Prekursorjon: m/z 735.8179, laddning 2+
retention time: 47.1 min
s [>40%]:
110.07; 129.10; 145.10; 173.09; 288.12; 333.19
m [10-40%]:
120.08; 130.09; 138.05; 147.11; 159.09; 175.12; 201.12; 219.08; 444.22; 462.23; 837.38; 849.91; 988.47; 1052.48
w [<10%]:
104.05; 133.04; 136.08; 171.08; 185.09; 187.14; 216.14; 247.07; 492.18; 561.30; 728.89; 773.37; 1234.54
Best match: TADMSQM[+15.9949]EVEWK - secure, 99%
Modified residues: oxidation on M7
Theoretical neutral mass: 1469.6167 Da
Bond coverage: 8 of 11
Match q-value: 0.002
Neutral mass: 1469.621 Da
Order taken from the database: T1-A2, S5-Q6, M7-E8
Peaks accounted for: 147.11 y1 | 333.19 y2 | 462.23 y3 | 561.30 y4 | 837.38 y6 | 1052.48 y8 | 173.09 b2 | 288.12 b3 | 129.10 y1-H2O | 130.09 y1-NH3 | 444.22 y3-H2O | 988.47 y8-CH4SO | 1234.54 y10-CH4SO | 145.10 a2 | 219.08 MS internal | 247.07 DM internal | 492.18 SQM[+15.9949]E internal | 104.05 immonium M | 159.09 immonium W

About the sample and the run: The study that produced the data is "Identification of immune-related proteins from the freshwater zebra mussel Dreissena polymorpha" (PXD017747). Sample source (organism): Dreissena polymorpha. Peptides were generated by digestion with trypsin. Mass spectrometer: Q Exactive HF.